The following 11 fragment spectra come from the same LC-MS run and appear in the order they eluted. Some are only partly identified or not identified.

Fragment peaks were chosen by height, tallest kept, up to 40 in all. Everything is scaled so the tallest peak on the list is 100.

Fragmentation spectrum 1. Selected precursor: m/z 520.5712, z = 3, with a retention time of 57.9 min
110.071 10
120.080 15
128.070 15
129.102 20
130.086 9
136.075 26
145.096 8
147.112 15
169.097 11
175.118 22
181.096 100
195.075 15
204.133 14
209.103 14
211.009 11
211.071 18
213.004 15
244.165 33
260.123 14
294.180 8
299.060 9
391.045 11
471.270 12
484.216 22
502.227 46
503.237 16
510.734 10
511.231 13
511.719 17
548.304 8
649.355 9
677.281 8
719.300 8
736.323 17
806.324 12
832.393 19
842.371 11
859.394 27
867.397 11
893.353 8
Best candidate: YGM(+15.99)GSVDNATSEK(+57.02)K, very low; alternatively YGM(+15.99)GSVDNATSE(+57.02)KK, very low
Assigned peaks, assuming the first: 129.102 [y1-H2O+], 130.086 [y1-NH3+], 136.075 [immonium Y], 147.112 [y1+], 548.304 [y4+], 649.355 [y5+], 893.353 [b9-H2O+]

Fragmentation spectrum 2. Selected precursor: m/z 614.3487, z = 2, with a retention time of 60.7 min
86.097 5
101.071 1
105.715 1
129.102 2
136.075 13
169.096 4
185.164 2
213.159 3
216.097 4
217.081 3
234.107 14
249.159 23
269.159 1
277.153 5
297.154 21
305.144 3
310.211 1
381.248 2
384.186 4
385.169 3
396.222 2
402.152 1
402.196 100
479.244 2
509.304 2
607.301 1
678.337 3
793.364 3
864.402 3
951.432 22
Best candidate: KLQQANLQQR as its M+1 isotope, low
Assigned peaks: 86.097 [immonium L/I], 101.071 [immonium Q]

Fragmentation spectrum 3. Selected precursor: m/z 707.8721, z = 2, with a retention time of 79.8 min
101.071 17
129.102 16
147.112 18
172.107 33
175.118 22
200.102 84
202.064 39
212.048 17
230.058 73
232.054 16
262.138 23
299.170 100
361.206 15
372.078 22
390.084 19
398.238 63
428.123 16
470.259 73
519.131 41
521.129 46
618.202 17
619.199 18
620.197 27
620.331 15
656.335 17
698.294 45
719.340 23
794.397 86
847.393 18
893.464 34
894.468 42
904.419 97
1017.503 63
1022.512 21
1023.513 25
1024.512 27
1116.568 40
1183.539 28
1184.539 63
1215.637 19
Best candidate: (+57.02)-AAVVLGQSSNQQR, medium
Assigned peaks: 101.071 [a1+], 172.107 [a2+], 175.118 [y1+], 200.102 [b2+], 299.170 [b3+], 398.238 [b4+], 719.340 [y6+], 847.393 [y7+], 904.419 [y8+], 1017.503 [y9+], 1116.568 [y10+], 1215.637 [y11+]

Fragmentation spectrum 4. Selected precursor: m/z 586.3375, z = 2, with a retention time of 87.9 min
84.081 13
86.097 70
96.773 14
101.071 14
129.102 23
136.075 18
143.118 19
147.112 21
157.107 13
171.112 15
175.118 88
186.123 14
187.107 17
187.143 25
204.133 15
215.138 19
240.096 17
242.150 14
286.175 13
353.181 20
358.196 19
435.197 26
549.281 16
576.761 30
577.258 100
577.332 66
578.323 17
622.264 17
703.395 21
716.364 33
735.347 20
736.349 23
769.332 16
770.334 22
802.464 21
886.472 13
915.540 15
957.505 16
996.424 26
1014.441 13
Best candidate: QQIVEELKK(+57.02), very low; alternatively QQIVEELK(+57.02)K, very low; alternatively QQIVE(+57.02)ELKK, very low; alternatively QQIVEE(+57.02)LKK, very low
Assigned peaks, assuming the first: 84.081 [immonium K-NH3], 86.097 [immonium L/I], 101.071 [a1+], 186.123 [y1-H2O+], 187.107 [y1-NH3+], 204.133 [y1+], 240.096 [b2-NH3+], 353.181 [b3-NH3+], 577.332 [prec-H2O++], 703.395 [y5+], 802.464 [y6+], 915.540 [y7+]

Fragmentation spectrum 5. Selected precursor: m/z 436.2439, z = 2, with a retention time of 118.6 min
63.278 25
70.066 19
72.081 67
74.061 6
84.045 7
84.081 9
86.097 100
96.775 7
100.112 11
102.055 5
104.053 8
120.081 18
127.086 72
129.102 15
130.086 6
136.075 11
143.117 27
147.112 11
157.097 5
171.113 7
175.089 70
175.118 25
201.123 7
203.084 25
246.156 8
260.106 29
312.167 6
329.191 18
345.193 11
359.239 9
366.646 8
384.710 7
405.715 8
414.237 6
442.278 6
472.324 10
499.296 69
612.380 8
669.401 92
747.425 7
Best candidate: AMGIGIGPR, high
Calculated mass: 870.4746 Da
Error: -1.5 ppm
Residues whose order the peaks leave open: A1-M2, G7-P8
Assigned peaks: 70.066 [immonium P], 86.097 [immonium L/I], 104.053 [immonium M], 143.117 [int(GI-CO)], 171.113 [int(GI)], 175.089 [a2+], 175.118 [y1+], 203.084 [b2+], 260.106 [b3+], 312.167 [y3-NH3+], 329.191 [y3+], 442.278 [y4+], 499.296 [y5+], 612.380 [y6+], 669.401 [y7+]

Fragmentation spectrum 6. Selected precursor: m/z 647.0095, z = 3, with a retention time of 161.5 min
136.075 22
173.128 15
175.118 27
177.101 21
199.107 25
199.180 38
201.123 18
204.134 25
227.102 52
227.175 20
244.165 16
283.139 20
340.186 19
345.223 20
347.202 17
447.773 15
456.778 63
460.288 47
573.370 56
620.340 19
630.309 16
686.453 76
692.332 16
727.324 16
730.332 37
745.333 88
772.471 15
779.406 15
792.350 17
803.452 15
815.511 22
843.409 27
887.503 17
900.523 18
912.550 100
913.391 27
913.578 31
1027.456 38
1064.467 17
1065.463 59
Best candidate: SK(+57.02)LEDDPANPELILTAR, very low; alternatively SKLE(+57.02)DDPANPELILTAR, very low; alternatively SKLED(+57.02)DPANPELILTAR, very low; alternatively (+57.02)-SKLEDDPANPELILTAR, very low
Assigned peaks, assuming the first: 175.118 [y1+], 199.107 [int(PE-CO)], 199.180 [int(LI-CO)], 227.102 [int(PE)], 227.175 [int(LI)], 283.139 [int(PAN)], 340.186 [int(PEL)], 347.202 [y3+], 447.773 [y8-H2O++], 456.778 [y8++], 460.288 [y4+], 573.370 [y5+], 630.309 [b5+], 686.453 [y6+], 727.324 [b6-H2O+], 745.333 [b6+], 912.550 [y8+], 1027.456 [b9+]

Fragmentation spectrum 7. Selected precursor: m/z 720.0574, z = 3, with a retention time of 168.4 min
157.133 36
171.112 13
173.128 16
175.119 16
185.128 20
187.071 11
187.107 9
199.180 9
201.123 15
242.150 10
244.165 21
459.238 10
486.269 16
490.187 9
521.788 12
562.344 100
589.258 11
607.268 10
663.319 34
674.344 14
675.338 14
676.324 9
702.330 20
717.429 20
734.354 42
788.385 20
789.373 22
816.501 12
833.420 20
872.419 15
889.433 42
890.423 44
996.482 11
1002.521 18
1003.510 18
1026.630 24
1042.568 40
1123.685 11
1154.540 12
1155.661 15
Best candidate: AVAIMK(+58.01)AASAALITNTNSQPK, very low
Assigned peaks: 171.112 [b2+], 242.150 [b3+], 244.165 [y2+], 486.269 [b5+], 674.344 [y6+], 788.385 [y7+], 889.433 [y8+], 1002.521 [y9+]

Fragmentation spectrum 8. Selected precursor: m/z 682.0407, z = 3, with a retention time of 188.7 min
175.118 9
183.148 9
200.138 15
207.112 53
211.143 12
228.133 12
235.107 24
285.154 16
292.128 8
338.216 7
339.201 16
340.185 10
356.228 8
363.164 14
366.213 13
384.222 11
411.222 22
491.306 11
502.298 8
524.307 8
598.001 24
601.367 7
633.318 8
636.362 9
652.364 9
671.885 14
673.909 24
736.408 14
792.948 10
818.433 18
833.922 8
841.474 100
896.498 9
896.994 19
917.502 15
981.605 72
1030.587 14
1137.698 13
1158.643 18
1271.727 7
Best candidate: AYQPLEAIQLVK(+57.02)ENATAK, medium
Assigned peaks: 183.148 [int(PL-CO)], 200.138 [y2-H2O+], 207.112 [a2+], 211.143 [int(PL)], 235.107 [b2+], 292.128 [int(YQ)], 339.201 [int(QPL)], 340.185 [int(PLE)], 363.164 [b3+], 411.222 [int(PLEA)], 524.307 [int(PLEAI)], 633.318 [y6+], 636.362 [y11++], 652.364 [int(PLEAIQ)], 671.885 [y12++], 736.408 [y13++], 792.948 [y14++], 818.433 [y7+], 841.474 [y15++], 896.498 [y16-H2O++], 896.994 [y16-NH3++], 917.502 [y8+], 1030.587 [y9+], 1158.643 [y10+], 1271.727 [y11+]

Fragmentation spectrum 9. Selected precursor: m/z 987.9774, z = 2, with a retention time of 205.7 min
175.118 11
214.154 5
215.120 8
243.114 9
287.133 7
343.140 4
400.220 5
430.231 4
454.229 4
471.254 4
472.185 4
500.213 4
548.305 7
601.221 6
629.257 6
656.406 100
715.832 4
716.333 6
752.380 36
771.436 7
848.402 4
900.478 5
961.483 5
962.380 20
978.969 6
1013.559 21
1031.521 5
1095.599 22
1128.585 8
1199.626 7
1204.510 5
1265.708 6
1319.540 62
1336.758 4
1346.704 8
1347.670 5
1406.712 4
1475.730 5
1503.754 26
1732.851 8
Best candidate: M(+15.99)IQE(-18.01)EFADLEDPVLTAR, medium
Assigned peaks: 175.118 [y1+], 243.114 [b2-H2O+], 500.213 [b4+], 629.257 [b5+], 656.406 [y6+], 771.436 [y7+], 900.478 [y8+], 962.380 [b8+], 978.969 [prec-H2O++], 1013.559 [y9+], 1128.585 [y10+], 1199.626 [y11+], 1204.510 [b10+], 1319.540 [b11+], 1346.704 [y12+], 1475.730 [y13+]

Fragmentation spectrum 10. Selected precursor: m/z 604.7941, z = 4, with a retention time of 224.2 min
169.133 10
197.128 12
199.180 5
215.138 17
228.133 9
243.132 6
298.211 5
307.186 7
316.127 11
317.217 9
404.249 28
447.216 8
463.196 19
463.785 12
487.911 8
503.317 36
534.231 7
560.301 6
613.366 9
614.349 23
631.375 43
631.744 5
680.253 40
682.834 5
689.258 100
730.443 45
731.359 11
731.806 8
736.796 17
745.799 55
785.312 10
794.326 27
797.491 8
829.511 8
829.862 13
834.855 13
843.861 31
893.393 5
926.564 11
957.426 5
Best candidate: ELLSSYDFPGDDIPVVQVSGLK with a calcium ion in place of two protons (+37.947 Da); the site is not settled, low
Assigned peaks: 215.138 [a2+], 243.132 [b2+], 307.186 [y6-H2O++], 317.217 [y3+], 404.249 [y4+], 463.785 [y9++], 503.317 [y5+], 613.366 [y6-H2O+], 614.349 [y6-NH3+], 631.375 [y6+], 682.834 [y13++], 730.443 [y7+], 731.359 [y14++], 829.511 [y8+], 926.564 [y9+]

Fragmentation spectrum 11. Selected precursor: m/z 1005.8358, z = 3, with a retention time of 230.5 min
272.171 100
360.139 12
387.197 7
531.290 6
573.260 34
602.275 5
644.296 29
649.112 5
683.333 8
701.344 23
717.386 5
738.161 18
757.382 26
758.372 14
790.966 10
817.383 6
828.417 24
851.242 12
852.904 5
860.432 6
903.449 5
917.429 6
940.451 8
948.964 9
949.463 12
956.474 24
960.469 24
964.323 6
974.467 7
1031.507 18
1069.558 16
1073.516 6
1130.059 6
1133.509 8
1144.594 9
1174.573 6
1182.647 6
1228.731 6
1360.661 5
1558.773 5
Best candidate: ASSLDQVGPFATSVSDAAELLQAIAGEDPR, high
Calculated mass: 3014.4833 Da
Error: +0.8 ppm
Residues whose order the peaks leave open: A1-Q6, G8-A11, S13-V14, S15-E19, G26-E27, P29-R30
Assigned peaks: 272.171 [y2+], 387.197 [y3+], 573.260 [y5+], 602.275 [b6+], 644.296 [y6+], 683.333 [b7-H2O+], 701.344 [b7+], 757.382 [y7+], 828.417 [y8+], 956.474 [y9+], 1069.558 [y10+], 1073.516 [b11+], 1174.573 [b12+], 1182.647 [y11+], 1360.661 [b14+]

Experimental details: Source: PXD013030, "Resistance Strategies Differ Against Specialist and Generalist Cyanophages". Recorded for this sample: organism: Synechococcus; treatment: cyanophage infection. Protein digestion was performed with trypsin. Measured on Q Exactive (HCD).